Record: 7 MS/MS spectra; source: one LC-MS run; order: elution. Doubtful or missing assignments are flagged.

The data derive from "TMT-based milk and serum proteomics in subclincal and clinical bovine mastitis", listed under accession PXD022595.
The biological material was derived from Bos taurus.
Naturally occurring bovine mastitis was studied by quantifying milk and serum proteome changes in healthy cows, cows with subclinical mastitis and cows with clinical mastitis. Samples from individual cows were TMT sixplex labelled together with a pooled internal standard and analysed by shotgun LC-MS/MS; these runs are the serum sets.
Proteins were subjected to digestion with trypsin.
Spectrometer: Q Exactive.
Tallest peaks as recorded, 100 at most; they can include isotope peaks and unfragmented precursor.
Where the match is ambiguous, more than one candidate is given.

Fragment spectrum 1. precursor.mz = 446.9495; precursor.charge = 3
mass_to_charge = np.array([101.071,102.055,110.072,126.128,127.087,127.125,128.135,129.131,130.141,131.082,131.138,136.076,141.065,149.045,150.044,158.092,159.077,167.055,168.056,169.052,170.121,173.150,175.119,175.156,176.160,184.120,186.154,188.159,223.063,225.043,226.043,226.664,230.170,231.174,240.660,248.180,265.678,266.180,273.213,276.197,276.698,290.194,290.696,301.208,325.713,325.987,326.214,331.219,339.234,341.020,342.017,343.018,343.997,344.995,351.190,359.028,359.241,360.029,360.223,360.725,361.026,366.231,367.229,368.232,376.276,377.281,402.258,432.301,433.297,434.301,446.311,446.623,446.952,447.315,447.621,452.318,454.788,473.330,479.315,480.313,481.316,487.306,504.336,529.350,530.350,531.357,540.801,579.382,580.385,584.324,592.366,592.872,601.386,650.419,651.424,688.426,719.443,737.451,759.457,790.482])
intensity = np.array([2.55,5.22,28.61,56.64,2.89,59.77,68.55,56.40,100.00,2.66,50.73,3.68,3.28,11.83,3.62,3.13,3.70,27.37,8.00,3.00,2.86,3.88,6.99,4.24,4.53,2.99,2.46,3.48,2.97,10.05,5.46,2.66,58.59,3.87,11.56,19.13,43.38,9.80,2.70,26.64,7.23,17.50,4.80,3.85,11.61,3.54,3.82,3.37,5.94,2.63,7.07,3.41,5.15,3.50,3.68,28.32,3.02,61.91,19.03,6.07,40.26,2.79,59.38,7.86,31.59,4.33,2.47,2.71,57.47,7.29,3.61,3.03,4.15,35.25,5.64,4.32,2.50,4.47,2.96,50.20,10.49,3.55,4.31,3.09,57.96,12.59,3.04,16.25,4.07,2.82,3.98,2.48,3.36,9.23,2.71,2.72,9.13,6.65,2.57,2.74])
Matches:
1. (+229.16)-HLVASAPGK(+229.16) at M+1: confident
Interpreted peaks: 110.07 (immonium H) | 126.13 (reporter) | 127.13 (reporter) | 128.14 (reporter) | 129.13 (reporter) | 130.14 (reporter) | 131.08 (int(AS-CO)) | 131.14 (reporter) | 141.07 (int(AS-H2O)) | 159.08 (int(AS)) | 184.12 (b1++) | 230.17 (whole tag) | 231.17 (whole tag 13C) | 240.66 (b2++) | 265.68 (y3++) | 266.18 (y3++ 13C) | 290.19 (b3++) | 290.70 (b3++ 13C) | 325.71 (b4++) | 326.21 (b4++ 13C) | 339.23 (a1) | 360.22 (b5-H2O++) | 360.73 (b5-H2O++ 13C) | 367.23 (b1) | 368.23 (b1 13C) | 376.28 (y1) | 377.28 (y1 13C) | 433.30 (y2) | 434.30 (y2 13C) | 452.32 (a2) | 480.31 (b2) | 481.32 (b2 13C) | 530.35 (y3) | 531.36 (y3 13C) | 579.38 (b3) | 580.39 (b3 13C) | 601.39 (y4) | 650.42 (b4) | 651.42 (b4 13C) | 719.44 (b5-H2O) | 737.45 (b5) | 759.46 (y6) | 790.48 (b6-H2O)

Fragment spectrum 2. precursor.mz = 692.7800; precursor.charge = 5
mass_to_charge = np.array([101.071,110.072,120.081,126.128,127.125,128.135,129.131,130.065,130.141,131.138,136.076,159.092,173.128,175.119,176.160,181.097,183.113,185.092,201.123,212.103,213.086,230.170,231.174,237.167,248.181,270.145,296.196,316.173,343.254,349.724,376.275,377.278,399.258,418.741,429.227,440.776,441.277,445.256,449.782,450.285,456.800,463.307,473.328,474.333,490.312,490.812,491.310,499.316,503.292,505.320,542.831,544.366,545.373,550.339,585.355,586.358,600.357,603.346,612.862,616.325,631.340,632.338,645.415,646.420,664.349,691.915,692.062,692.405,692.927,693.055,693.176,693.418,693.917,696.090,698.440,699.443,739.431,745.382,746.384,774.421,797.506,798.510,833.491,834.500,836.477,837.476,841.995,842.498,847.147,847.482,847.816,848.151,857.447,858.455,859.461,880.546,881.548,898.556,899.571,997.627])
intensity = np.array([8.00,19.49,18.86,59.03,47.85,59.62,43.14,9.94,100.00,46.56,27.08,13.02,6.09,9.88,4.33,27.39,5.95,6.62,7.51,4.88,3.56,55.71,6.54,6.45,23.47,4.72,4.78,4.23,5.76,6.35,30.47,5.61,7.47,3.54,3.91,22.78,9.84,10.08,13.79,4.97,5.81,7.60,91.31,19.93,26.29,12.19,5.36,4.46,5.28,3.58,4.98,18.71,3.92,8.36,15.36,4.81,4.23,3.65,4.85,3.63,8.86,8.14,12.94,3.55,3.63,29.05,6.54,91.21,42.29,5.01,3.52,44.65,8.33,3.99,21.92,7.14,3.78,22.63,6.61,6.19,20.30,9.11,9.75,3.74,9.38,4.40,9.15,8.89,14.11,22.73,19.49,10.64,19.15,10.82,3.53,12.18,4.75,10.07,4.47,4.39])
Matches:
1. (+229.16)-SAGWNIPMAK(+229.16)LYK(+229.16)ELPDPQESIQR at M+1: likely
Interpreted peaks: 101.07 (immonium Q) | 126.13 (reporter) | 127.13 (reporter) | 128.14 (reporter) | 129.13 (reporter) | 130.14 (reporter) | 131.14 (reporter) | 136.08 (immonium Y) | 159.09 (immonium W) | 175.12 (y1) | 230.17 (whole tag) | 231.17 (whole tag 13C) | 429.23 (y7++) | 445.26 (b3) | 503.29 (y4) | 603.35 (a4) | 631.34 (b4) | 632.34 (b4 13C) | 745.38 (b5) | 746.38 (b5 13C) | 857.45 (y7) | 858.46 (y7 13C) | 859.46 (y7 13C2)

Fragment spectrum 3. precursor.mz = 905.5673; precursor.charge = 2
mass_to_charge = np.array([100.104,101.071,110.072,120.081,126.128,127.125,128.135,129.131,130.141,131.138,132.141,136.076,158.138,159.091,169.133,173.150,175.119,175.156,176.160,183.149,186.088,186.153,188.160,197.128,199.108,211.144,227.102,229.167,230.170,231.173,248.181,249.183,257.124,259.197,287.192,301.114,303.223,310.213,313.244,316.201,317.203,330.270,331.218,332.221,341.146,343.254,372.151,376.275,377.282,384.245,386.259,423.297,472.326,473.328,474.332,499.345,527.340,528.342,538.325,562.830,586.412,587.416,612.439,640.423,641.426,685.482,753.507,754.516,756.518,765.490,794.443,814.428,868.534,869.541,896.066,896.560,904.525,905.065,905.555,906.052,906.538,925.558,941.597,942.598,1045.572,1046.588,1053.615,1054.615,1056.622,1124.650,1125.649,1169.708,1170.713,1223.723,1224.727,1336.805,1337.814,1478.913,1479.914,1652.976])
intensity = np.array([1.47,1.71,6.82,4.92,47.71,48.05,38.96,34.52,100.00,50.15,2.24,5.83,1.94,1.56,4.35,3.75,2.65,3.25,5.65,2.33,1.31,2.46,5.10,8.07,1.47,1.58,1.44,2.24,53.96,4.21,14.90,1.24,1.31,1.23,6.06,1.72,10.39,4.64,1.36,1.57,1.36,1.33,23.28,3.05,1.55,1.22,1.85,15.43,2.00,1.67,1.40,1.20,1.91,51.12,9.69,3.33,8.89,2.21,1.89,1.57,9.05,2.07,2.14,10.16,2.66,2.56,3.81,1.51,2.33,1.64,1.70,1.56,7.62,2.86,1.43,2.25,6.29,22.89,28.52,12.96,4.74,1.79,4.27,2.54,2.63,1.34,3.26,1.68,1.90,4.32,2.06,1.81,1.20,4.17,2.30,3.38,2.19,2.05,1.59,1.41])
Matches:
1. (+229.16)-TPVILN(+0.98)GQAVLPK(+229.16) at M+1: probable
Interpreted peaks: 101.07 (immonium Q) | 126.13 (reporter) | 127.13 (reporter) | 128.14 (reporter) | 129.13 (reporter) | 130.14 (reporter) | 131.14 (reporter) | 132.14 (reporter 13C) | 169.13 (int(PV-CO)) | 183.15 (int(LP-CO)) | 186.09 (int(GQ)) | 197.13 (int(PV)) | 211.14 (int(LP)) | 230.17 (whole tag) | 231.17 (whole tag 13C) | 257.12 (int(GQA)) | 301.11 (int(N(+0.98)GQ)) | 303.22 (a1) | 310.21 (int(PVI)) | 331.22 (b1) | 332.22 (b1 13C) | 372.15 (int(N(+0.98)GQA)) | 376.28 (y1) | 377.28 (y1 13C) | 423.30 (int(PVIL)) | 473.33 (y2) | 474.33 (y2 13C) | 499.35 (a3) | 527.34 (b3) | 528.34 (b3 13C) | 538.33 (int(PVILN(+0.98))) | 586.41 (y3) | 587.42 (y3 13C) | 640.42 (b4) | 641.43 (b4 13C) | 685.48 (y4) | 753.51 (b5) | 754.52 (b5 13C) | 756.52 (y5) | 868.53 (b6) | 869.54 (b6 13C) | 896.07 (precursor-H2O++) | 896.56 (precursor-NH3++) | 905.07 (precursor++) | 925.56 (b7) | 941.60 (y7) | 942.60 (y7 13C) | 1053.62 (b8) | 1054.62 (b8 13C) | 1056.62 (y8) | 1124.65 (b9) | 1125.65 (b9 13C) | 1169.71 (y9) | 1170.71 (y9 13C) | 1223.72 (b10) | 1224.73 (b10 13C) | 1336.81 (b11) | 1337.81 (b11 13C) | 1478.91 (y12) | 1479.91 (y12 13C)

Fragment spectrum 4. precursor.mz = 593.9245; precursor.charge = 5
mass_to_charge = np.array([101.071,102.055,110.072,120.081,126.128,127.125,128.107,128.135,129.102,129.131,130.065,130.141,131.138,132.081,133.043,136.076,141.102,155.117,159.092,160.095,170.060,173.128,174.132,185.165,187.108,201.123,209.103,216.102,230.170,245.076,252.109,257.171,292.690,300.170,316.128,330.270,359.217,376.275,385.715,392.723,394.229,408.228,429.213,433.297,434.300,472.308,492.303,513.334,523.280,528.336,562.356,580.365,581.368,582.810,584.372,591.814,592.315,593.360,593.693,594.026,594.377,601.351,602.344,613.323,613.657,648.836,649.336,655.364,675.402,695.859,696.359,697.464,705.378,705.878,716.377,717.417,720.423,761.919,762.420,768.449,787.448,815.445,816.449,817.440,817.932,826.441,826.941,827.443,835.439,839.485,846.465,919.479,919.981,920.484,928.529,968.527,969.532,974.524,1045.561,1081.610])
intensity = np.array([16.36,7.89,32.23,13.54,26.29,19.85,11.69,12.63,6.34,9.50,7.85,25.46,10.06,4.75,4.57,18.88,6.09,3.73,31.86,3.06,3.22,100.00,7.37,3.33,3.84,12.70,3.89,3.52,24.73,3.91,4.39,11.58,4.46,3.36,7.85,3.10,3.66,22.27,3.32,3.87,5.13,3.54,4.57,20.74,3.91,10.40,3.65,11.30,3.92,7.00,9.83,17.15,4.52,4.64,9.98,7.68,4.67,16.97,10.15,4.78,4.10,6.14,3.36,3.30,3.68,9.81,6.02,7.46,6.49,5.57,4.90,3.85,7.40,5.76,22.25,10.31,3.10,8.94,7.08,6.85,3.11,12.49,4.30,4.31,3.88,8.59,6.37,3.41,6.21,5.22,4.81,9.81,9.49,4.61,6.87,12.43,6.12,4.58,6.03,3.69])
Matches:
1. TVGGK(+229.16)EDVIWELLNHAQEHFGK(+229.16): confident
Interpreted peaks: 101.07 (immonium Q) | 102.06 (immonium E) | 110.07 (immonium H) | 120.08 (immonium F) | 126.13 (reporter) | 127.13 (reporter) | 128.14 (reporter) | 129.13 (reporter) | 130.14 (reporter) | 131.14 (reporter) | 159.09 (immonium W) | 160.10 (immonium W 13C) | 173.13 (a2) | 174.13 (a2 13C) | 201.12 (b2) | 209.10 (int(HA)) | 230.17 (whole tag) | 245.08 (int(ED)) | 252.11 (int(NH)) | 300.17 (int(IW)) | 316.13 (int(WE)) | 359.22 (y4++) | 376.28 (y1) | 392.72 (b6-NH3++) | 429.21 (int(IWE)) | 433.30 (y2) | 434.30 (y2 13C) | 472.31 (int(GGK(+229.16))) | 523.28 (y7++) | 562.36 (y3-H2O) | 580.37 (y3) | 581.37 (y3 13C) | 582.81 (y8-H2O++) | 591.81 (y8++) | 592.32 (y8++ 13C) | 601.35 (int(GGK(+229.16)E)) | 613.32 (y13+++) | 613.66 (y13+++ 13C) | 648.84 (y9++) | 649.34 (y9++ 13C) | 705.38 (y10++) | 705.88 (y10++ 13C) | 761.92 (y11++) | 762.42 (y11++ 13C) | 817.44 (y12-H2O++) | 826.44 (y12++) | 826.94 (y12++ 13C) | 827.44 (y12++ 13C2) | 846.47 (y5) | 919.48 (y13++) | 919.98 (y13++ 13C) | 920.48 (y13++ 13C2) | 974.52 (y6) | 1045.56 (y7)

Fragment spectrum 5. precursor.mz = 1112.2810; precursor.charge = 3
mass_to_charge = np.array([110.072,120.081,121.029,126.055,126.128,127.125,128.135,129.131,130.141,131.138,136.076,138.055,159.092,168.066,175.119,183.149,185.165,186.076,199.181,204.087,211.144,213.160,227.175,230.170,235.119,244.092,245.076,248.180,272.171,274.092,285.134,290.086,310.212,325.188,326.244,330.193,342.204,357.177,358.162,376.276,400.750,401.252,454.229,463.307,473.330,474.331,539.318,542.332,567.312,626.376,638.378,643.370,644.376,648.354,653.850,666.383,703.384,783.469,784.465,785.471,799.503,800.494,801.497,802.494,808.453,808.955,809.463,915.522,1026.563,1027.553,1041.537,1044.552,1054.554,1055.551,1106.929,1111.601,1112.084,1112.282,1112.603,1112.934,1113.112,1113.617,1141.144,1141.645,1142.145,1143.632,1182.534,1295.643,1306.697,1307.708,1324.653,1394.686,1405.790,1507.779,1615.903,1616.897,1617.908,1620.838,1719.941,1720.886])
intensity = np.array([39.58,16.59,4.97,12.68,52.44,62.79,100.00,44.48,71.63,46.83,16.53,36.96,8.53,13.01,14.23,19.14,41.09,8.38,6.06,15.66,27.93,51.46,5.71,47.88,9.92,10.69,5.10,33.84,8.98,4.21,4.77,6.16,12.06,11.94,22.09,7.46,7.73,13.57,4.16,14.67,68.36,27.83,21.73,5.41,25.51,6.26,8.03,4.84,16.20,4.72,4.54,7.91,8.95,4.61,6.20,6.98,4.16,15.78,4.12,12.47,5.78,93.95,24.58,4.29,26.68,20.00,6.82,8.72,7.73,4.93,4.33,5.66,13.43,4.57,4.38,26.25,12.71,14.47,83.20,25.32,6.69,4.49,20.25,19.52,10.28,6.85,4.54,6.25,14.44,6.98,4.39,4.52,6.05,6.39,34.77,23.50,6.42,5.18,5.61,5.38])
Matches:
1. IVLLDESFHPLNELVPLVYVEDPK(+229.16)GNR: confident
Interpreted peaks: 110.07 (immonium H) | 120.08 (immonium F) | 126.13 (reporter) | 127.13 (reporter) | 128.14 (reporter) | 129.13 (reporter) | 130.14 (reporter) | 131.14 (reporter) | 136.08 (immonium Y) | 175.12 (y1) | 183.15 (int(PL-CO)) | 185.17 (a2) | 199.18 (int(LL-CO)) | 211.14 (int(PL)) | 213.16 (b2) | 227.18 (int(LL)) | 230.17 (whole tag) | 235.12 (int(HP)) | 244.09 (int(NE)) | 245.08 (int(DE)) | 285.13 (int(FH)) | 310.21 (int(LVP)) | 325.19 (int(PLN)) | 326.24 (b3) | 342.20 (int(LLD)) | 357.18 (int(LNE)) | 358.16 (int(LDE)) | 400.75 (y5++) | 401.25 (y5++ 13C) | 454.23 (int(PLNE)) | 567.31 (int(PLNEL)) | 653.85 (y9++) | 666.38 (int(PLNELV)) | 703.38 (y10++) | 783.47 (y5-NH3) | 784.47 (y5-NH3 13C) | 800.49 (y5) | 801.50 (y5 13C) | 802.49 (y5 13C2) | 808.45 (y12++) | 808.96 (y12++ 13C) | 809.46 (y12++ 13C2) | 915.52 (y6) | 1026.56 (a9) | 1054.55 (b9) | 1055.55 (b9 13C) | 1112.28 (precursor+++) | 1141.14 (y18++) | 1141.65 (y18++ 13C) | 1142.15 (y18++ 13C2) | 1143.63 (y8) | 1306.70 (y9) | 1307.71 (y9 13C) | 1507.78 (b13) | 1615.90 (y12) | 1616.90 (y12 13C) | 1617.91 (y12 13C2) | 1719.94 (b15)

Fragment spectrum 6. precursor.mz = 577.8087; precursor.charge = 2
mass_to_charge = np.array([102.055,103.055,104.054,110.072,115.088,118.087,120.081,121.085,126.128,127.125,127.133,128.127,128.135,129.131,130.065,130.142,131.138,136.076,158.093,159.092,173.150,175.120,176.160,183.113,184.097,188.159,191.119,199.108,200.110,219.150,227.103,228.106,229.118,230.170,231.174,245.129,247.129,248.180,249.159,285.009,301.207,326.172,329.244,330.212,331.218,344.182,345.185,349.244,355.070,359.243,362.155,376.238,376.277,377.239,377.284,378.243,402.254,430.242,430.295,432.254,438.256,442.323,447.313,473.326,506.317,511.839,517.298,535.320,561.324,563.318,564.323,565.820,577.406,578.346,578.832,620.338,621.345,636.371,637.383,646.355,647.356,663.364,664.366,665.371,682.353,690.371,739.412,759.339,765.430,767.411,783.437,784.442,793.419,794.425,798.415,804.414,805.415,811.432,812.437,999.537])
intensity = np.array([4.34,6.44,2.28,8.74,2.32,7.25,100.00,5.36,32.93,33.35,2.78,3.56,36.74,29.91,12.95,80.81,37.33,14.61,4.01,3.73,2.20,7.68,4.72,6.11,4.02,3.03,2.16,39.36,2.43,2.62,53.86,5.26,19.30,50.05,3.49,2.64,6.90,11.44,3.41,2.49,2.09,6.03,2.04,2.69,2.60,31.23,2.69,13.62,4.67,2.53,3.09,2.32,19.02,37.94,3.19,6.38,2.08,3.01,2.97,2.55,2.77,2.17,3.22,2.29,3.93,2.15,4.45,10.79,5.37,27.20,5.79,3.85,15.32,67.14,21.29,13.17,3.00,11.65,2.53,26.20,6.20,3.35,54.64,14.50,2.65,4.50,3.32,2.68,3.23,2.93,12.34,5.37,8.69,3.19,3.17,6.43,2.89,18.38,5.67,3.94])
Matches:
1. (+229.16)-FWTFPEV: confident
Interpreted peaks: 102.06 (immonium E) | 118.09 (y1) | 120.08 (immonium F) | 121.09 (immonium F 13C) | 126.13 (reporter) | 127.13 (reporter) | 127.13 (reporter) | 128.13 (reporter) | 128.14 (reporter) | 129.13 (reporter) | 130.14 (reporter) | 131.14 (reporter) | 159.09 (immonium W) | 199.11 (int(PE-CO)) | 200.11 (int(PE-CO) 13C) | 227.10 (int(PE)) | 228.11 (int(PE) 13C) | 229.12 (y2-H2O) | 230.17 (whole tag) | 231.17 (whole tag 13C) | 245.13 (int(FP)) | 247.13 (y2) | 326.17 (y3-H2O) | 344.18 (y3) | 345.19 (y3 13C) | 349.24 (a1) | 377.24 (b1) | 378.24 (b1 13C) | 535.32 (a2) | 563.32 (b2) | 564.32 (b2 13C) | 636.37 (a3) | 646.36 (b3-H2O) | 647.36 (b3-H2O 13C) | 664.37 (b3) | 665.37 (b3 13C) | 783.44 (a4) | 784.44 (a4 13C) | 793.42 (b4-H2O) | 794.43 (b4-H2O 13C) | 811.43 (b4) | 812.44 (b4 13C)

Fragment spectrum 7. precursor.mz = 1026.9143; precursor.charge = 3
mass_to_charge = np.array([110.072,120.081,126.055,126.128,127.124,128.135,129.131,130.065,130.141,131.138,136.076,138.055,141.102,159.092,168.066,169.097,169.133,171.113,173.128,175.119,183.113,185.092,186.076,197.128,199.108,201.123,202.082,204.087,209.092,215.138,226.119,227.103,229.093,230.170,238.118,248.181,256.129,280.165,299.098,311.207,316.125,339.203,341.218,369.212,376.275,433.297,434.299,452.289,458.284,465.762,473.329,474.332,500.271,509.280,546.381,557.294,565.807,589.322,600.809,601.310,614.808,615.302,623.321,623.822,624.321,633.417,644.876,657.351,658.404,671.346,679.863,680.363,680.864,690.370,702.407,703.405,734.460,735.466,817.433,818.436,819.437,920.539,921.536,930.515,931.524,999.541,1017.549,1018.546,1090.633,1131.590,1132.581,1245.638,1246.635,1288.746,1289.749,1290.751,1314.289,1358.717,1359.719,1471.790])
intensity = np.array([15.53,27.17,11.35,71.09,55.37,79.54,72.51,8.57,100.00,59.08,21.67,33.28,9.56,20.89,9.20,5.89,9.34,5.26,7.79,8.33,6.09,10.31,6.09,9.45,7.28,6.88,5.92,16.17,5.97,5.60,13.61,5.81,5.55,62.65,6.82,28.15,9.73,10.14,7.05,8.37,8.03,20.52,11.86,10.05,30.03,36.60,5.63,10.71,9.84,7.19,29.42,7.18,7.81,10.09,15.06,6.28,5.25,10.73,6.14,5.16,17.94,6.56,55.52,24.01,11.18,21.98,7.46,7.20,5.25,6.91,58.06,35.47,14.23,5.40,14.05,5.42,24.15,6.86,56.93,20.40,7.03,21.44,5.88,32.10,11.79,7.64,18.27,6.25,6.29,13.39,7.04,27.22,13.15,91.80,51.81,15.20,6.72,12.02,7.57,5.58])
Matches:
1. (+229.16)-LDMLDLSNNLLTTVP(+15.99)TGLWTSLGK(+229.16) at M+2: probable
Interpreted peaks: 126.13 (reporter) | 127.12 (reporter) | 128.14 (reporter) | 129.13 (reporter) | 130.14 (reporter) | 131.14 (reporter) | 159.09 (immonium W) | 230.17 (whole tag) | 316.13 (int(SNN)) | 341.22 (int(NLL)) | 376.28 (y1) | 433.30 (y2) | 434.30 (y2 13C) | 458.28 (b2) | 546.38 (y3) | 589.32 (b3) | 633.42 (y4) | 702.41 (b4) | 703.41 (b4 13C) | 734.46 (y5) | 735.47 (y5 13C) | 817.43 (b5) | 818.44 (b5 13C) | 819.44 (b5 13C2) | 920.54 (y6) | 921.54 (y6 13C) | 930.52 (b6) | 931.52 (b6 13C) | 999.54 (b7-H2O) | 1017.55 (b7) | 1018.55 (b7 13C) | 1131.59 (b8) | 1245.64 (b9) | 1246.64 (b9 13C) | 1358.72 (b10) | 1359.72 (b10 13C) | 1471.79 (b11)